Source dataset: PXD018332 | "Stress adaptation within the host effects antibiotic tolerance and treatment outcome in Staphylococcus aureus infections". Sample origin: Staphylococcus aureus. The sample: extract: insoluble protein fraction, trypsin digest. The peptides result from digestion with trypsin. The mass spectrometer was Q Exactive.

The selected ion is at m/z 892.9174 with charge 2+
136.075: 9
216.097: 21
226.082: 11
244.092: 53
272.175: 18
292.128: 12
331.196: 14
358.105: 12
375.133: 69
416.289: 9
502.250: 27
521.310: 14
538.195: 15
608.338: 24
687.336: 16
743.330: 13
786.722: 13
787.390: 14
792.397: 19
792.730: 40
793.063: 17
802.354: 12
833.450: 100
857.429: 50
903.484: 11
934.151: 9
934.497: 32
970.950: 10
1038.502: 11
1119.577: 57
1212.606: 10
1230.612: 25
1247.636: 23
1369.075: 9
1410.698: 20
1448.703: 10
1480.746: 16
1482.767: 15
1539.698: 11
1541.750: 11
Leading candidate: NEMYQGQTPQSFNIK
P(correct): 99%
Elemental formula: C77H117N21O26S; Precursor mass error: +0.2 ppm; Bond coverage: 8 of 14; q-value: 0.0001; Protein match: Ribitol-5-phosphate cytidylyltransferase 2 (tarI2, P65176); Protein positions: 161-175; Taxon: Staphylococcus aureus; Measured neutral mass: 1783.820 Da; Order taken from the database: N1-E2, G6-Q7, P9-Q10, F12-K15
Peak annotations:
136.075: 9 (imm(Y))
216.097: 21 (a2)
226.082: 11 (b2-H2O)
244.092: 53 (b2)
272.175: 18 (none)
292.128: 12 (internal-YQ)
331.196: 14 (none)
358.105: 12 (b3-NH3)
375.133: 69 (b3)
416.289: 9 (none)
502.250: 27 (none)
521.310: 14 (y4)
538.195: 15 (b4)
608.338: 24 (y5)
687.336: 16 (none)
743.330: 13 (none)
786.722: 13 (none)
787.390: 14 (none)
792.397: 19 (none)
792.730: 40 (none)
793.063: 17 (none)
802.354: 12 (none)
833.450: 100 (y7)
857.429: 50 (none)
903.484: 11 (none)
934.151: 9 (none)
934.497: 32 (y8)
970.950: 10 (none)
1038.502: 11 (none)
1119.577: 57 (y10)
1212.606: 10 (none)
1230.612: 25 (y11-NH3)
1247.636: 23 (y11)
1369.075: 9 (none)
1410.698: 20 (y12)
1448.703: 10 (none)
1480.746: 16 (none)
1482.767: 15 (none)
1539.698: 11 (none)
1541.750: 11 (y13)